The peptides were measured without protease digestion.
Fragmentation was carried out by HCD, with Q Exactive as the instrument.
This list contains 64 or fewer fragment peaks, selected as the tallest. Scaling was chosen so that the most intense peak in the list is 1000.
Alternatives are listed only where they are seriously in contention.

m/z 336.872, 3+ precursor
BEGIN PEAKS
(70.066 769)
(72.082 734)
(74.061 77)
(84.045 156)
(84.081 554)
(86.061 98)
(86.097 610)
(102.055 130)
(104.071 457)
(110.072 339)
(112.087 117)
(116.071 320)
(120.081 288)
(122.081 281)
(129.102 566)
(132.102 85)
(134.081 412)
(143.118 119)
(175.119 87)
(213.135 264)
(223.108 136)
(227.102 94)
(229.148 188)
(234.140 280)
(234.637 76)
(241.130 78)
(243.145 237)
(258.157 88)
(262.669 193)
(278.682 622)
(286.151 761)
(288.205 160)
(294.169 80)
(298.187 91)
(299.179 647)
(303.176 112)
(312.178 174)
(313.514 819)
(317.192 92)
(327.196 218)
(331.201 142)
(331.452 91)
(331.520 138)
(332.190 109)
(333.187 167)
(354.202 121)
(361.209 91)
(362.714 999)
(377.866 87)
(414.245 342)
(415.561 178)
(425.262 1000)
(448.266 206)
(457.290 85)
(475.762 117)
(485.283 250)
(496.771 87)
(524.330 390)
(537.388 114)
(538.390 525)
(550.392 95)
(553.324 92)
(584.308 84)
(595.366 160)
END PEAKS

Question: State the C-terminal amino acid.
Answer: Residue: leucine or isoleucine (L/I).

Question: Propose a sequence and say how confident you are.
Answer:
  REKAVHRL (90%)

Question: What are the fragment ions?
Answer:
| m/z | ion |
|---|---|
| 132.102 | y1 |
| 288.205 | y2 |
| 425.262 | y3 |
| 213.135 | y3 2+ |
| 524.330 | y4 |
| 262.669 | y4 2+ |
| 595.366 | y5 |
| 298.187 | y5 2+ |
| 286.151 | b2 |
| 414.245 | b3 |
| 485.283 | b4 |
| 243.145 | b4 2+ |
| 361.209 | b6 2+ |
| 234.140 | b4-H2O 2+ |
| 258.157 | a2 |
| 457.290 | a4 |
| 331.201 | prec-NH3 3+ |
| 72.082 | imm V |
| 84.045 | imm E-H2O |
| 84.081 | imm K-NH3 |
| 86.097 | imm L/I |
| 102.055 | imm E |
| 110.072 | imm H |
| 112.087 | imm R-NH3 |

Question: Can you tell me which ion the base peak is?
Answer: m/z: 425.262 | Ion: y3 | Description: the last 3 residues (HRL), charge 1+

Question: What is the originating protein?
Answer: Ribosome biogenesis protein NOP53 (NOP53, Q9NZM5), residues 344 to 351.